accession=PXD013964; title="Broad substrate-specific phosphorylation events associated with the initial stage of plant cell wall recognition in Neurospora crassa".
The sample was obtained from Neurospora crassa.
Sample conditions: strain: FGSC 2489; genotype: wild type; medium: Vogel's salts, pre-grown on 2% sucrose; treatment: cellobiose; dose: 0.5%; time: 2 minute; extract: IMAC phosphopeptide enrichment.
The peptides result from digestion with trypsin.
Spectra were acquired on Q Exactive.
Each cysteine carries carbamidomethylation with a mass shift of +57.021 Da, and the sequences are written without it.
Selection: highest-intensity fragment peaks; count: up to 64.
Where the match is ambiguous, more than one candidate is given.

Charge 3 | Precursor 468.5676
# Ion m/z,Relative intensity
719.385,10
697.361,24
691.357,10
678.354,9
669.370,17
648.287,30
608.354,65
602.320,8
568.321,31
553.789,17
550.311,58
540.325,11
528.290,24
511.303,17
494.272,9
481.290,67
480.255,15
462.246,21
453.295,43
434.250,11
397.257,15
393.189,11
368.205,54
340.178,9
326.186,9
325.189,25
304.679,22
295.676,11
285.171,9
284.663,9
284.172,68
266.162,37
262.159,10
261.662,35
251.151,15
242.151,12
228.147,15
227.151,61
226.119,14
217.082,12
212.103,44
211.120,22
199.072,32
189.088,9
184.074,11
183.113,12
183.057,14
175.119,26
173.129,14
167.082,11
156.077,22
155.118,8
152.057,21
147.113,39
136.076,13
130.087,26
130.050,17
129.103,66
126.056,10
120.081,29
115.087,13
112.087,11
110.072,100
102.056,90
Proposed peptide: EAPSAEKYPNAAR (90%)
Monoisotopic mass: 1402.6841 Da | Error: -2.2 ppm | Share of listed intensity explained: 13% | Bonds covered: 5 of 12 | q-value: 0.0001 | Protein's organism: Neurospora crassa | Measured neutral mass: 1402.681 Da
Ions assigned:
102.056 a1
112.087 R-NH3 immonium
136.076 Y immonium
175.119 y1
228.147 y2-H2O
528.290 y5
553.789 y10 2+
602.320 y11 2+
691.357 y6